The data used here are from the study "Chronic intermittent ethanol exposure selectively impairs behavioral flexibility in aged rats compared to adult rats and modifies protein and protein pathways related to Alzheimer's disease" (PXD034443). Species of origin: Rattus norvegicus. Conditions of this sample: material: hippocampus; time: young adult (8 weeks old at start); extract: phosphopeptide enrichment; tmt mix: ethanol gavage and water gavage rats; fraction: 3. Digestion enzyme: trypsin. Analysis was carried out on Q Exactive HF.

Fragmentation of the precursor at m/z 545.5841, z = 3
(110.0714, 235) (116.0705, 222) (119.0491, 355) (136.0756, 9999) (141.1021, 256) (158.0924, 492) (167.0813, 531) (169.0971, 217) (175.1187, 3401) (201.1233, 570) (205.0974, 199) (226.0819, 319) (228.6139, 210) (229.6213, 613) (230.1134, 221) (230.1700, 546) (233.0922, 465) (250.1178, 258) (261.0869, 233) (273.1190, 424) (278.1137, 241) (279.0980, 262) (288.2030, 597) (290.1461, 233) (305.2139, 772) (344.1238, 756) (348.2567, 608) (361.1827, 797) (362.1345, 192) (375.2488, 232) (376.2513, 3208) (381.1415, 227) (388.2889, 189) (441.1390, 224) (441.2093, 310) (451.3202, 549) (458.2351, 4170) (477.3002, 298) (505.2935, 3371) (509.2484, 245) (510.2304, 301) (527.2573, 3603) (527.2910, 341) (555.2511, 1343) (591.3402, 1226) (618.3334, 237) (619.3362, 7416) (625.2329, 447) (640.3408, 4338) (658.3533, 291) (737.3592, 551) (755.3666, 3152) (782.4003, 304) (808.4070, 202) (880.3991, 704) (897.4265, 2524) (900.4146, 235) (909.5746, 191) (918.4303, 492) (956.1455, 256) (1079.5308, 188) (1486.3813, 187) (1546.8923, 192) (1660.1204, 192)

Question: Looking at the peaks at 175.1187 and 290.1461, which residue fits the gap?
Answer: Difference 115.0274, in line with aspartate (D) (residue mass 115.0269).

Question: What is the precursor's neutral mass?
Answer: That works out to 1633.730 Da: (m/z − 1.00728) × 3.

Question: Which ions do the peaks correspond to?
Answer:
  136.0756 imm Y
  141.1021 int(PA-CO)
  158.0924 y1-NH3
  169.0971 int(PA)
  175.1187 y1
  229.6213 y4 2+
  250.1178 int(NY-CO)
  273.1190 y2-NH3
  278.1137 int(NY)
  279.0980 int(YD)
  290.1461 y2
  305.2139 cleaved tag
  348.2567 a1
  361.1827 y3
  376.2513 b1
  441.2093 y4-NH3
  458.2351 y4
  477.3002 a2
  505.2935 b2
  527.2573 y5-H3PO4
  591.3402 a3
  619.3362 b3
  625.2329 y5
  640.3408 y6-H3PO4
  755.3666 y7-H3PO4
  782.4003 b4
  880.3991 b5-NH3
  897.4265 b5
  918.4303 y8-H3PO4
  1079.5308 b7-H3PO4

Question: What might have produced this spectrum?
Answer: (tmtpro)-AENYDIS(ph)PADR
Confidence in the match: high, 99%

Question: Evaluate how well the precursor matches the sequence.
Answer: With a calculated m/z of 545.5843, the error comes to -0.3 ppm.